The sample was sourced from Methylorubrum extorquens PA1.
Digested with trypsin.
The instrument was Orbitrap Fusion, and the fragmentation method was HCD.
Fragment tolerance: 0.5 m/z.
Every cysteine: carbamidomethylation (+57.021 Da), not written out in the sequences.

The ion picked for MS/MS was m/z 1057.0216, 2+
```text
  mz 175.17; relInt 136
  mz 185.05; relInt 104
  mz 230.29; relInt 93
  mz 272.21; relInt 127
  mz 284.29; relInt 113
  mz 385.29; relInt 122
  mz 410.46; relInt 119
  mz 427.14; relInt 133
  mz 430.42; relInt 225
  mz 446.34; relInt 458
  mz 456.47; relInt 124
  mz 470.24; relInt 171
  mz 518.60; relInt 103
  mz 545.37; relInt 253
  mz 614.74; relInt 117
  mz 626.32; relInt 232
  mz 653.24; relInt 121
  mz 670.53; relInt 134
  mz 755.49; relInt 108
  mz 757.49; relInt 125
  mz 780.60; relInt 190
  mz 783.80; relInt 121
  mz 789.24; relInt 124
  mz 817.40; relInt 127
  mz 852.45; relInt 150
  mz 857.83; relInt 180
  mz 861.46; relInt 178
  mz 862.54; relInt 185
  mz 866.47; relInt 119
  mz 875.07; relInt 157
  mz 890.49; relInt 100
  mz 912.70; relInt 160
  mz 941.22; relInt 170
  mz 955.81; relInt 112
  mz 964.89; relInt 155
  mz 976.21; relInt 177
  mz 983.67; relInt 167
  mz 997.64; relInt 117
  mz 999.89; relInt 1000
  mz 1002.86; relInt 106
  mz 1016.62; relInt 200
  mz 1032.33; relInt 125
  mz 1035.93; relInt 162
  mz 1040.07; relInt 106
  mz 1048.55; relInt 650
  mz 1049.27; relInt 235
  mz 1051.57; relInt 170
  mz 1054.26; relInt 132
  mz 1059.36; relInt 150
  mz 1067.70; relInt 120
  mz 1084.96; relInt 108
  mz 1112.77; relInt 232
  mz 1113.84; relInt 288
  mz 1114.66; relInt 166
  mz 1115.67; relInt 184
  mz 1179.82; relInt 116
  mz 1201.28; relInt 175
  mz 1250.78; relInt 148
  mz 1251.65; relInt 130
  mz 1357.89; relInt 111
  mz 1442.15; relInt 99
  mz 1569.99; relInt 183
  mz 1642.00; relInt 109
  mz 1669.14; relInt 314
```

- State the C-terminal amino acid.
  R (arginine).

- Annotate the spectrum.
  175.17 [y1], 272.21 [b2], 430.42 [y4], 755.49 [a7], 783.80 [b7], 912.70 [b8], 983.67 [b9], 999.89 [y18++], 1016.62 [y9], 1642.00 [y15]

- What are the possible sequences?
  #1 DRAEIVVEANPAECEALAR (99%)

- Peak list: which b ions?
  b2, b7, b8 and b9.